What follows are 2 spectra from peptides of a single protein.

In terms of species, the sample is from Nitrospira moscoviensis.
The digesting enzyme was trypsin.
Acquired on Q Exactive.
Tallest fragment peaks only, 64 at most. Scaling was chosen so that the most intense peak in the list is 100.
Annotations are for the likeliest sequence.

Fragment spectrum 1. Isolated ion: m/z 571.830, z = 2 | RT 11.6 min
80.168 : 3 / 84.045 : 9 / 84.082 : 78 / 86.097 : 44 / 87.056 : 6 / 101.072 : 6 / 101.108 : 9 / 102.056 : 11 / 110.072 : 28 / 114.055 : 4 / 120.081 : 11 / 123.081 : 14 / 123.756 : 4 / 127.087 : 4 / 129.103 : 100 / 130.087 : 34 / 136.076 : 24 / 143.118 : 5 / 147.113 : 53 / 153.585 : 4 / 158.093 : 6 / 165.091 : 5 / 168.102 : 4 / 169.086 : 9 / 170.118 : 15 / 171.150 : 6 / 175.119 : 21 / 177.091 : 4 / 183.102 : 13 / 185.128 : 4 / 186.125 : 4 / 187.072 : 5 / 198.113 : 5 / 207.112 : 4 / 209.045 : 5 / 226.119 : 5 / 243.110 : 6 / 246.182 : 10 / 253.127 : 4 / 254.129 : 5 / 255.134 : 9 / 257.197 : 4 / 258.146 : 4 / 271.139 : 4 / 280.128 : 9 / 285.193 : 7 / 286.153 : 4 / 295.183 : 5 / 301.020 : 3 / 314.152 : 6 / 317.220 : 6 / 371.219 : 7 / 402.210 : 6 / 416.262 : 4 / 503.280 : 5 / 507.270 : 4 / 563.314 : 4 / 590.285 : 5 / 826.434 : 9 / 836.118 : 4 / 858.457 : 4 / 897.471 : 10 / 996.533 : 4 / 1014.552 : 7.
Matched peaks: 84.05 Imm-Q-NH3 | 84.08 Imm-K-NH3 | 86.10 Imm-L/I | 87.06 Imm-N | 101.07 Imm-Q | 101.11 a1 | 129.10 y1-H2O | 130.09 y1-NH3 | 147.11 y1 | 186.13 b2 | 246.18 y2 | 257.20 a3 | 271.14 internal GVN | 285.19 b3 | 317.22 y3 | 503.28 y5 | 563.31 parent-NH3++ | 826.43 b8 | 858.46 y8 | 897.47 b9 | 996.53 b10 | 1014.55 y10
Sequence: KGVNQLADAVK
Match probability: 99%

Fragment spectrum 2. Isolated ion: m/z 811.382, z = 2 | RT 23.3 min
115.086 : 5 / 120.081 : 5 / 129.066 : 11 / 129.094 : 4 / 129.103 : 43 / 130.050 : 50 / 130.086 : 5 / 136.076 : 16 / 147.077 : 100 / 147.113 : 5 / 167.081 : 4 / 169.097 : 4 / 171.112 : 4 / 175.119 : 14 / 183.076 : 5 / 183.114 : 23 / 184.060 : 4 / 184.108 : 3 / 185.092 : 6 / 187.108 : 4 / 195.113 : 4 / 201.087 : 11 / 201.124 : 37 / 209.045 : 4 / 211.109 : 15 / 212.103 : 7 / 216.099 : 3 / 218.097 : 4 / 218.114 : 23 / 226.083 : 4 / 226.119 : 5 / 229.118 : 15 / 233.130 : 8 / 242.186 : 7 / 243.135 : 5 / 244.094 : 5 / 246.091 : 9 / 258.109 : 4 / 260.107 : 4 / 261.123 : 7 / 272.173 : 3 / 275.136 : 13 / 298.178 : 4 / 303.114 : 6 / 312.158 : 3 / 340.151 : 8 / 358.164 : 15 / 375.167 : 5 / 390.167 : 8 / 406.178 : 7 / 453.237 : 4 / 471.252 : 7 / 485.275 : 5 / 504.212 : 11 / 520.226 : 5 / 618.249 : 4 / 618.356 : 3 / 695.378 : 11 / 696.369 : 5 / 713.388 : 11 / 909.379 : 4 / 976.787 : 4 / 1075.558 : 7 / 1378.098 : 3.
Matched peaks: 129.07 y1-H2O | 130.05 y1-NH3 | 136.08 Imm-Y | 147.08 y1 | 184.11 internal NP-CO | 201.09 y2-NH3 | 201.12 a2 | 211.11 b2-H2O | 212.10 internal NP | 216.10 internal EN-CO | 218.10 internal NM-CO | 218.11 y2 | 226.08 internal EN-H2O | 229.12 b2 | 233.13 internal PY-CO | 242.19 internal LK | 243.14 internal EL | 244.09 internal EN | 246.09 internal NM | 258.11 y3-NH3 | 260.11 internal MGA | 261.12 internal PY | 275.14 y3 | 303.11 internal NMG | 340.15 b3-H2O | 358.16 b3 | 375.17 internal NPY | 390.17 internal PYE | 406.18 y4 | 453.24 b4-H2O | 471.25 b4 | 485.28 internal ELKN | 504.21 internal NPYE | 520.23 y5 | 695.38 b6-H2O | 696.37 b6-NH3 | 713.39 b6 | 909.38 y8
Sequence: EVELKNPYENMGAQ
Match probability: 99%

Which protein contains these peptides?
Chaperonin GroEL (groEL, A0A0K2G9S5).

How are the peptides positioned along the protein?
KGVNQLADAVK (17-27), EVELKNPYENMGAQ (58-71).

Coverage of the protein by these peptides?
25 of its 545 residues (5%).